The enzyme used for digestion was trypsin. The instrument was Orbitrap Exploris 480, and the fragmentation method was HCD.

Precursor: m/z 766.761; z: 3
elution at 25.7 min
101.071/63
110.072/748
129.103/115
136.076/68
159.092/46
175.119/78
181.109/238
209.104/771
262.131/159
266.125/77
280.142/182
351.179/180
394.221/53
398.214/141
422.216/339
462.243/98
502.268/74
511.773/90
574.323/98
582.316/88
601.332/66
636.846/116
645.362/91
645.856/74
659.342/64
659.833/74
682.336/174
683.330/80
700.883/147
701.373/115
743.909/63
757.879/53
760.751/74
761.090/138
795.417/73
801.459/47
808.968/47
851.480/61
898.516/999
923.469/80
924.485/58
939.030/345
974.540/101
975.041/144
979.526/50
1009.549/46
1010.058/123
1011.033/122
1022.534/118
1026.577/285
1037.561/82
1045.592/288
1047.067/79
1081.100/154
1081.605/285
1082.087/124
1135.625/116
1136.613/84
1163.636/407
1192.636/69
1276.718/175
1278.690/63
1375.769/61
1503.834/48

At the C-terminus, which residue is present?
Arginine, symbol R.

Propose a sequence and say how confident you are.
HAAAAPYIQVIHQPNLGLSAAR
Estimated confidence: very strong

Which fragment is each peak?
- imm Q, 101.07
- imm H, 110.07
- imm Y, 136.08
- y1, 175.12
- a2, 181.11
- b2, 209.10
- b3-H2O, 262.13
- int HQ, 266.13
- b3, 280.14
- b4, 351.18
- a5, 394.22
- b8^2, 398.21
- b5, 422.22
- b9^2, 462.24
- int PYIQ, 502.27
- b10^2, 511.77
- y6, 574.32
- y11^2, 582.32
- int PYIQV, 601.33
- b12^2, 636.85
- b7, 682.34
- b13^2, 700.88
- y14-NH3^2, 743.91
- parent-H2O^3, 760.75
- parent-NH3^3, 761.09
- b8, 795.42
- y8, 801.46
- y15^2, 808.97
- y9, 898.52
- b9, 923.47
- y17^2, 939.03
- y18^2, 974.54
- y18^2 13C, 975.04
- y10-NH3, 1009.55
- y19^2, 1010.06
- b10, 1022.53
- y10, 1026.58
- y20^2, 1045.59
- y21^2, 1081.10
- y21^2 13C, 1081.61
- b11, 1135.63
- y11, 1163.64
- y12, 1276.72
- y13, 1375.77
- y14, 1503.83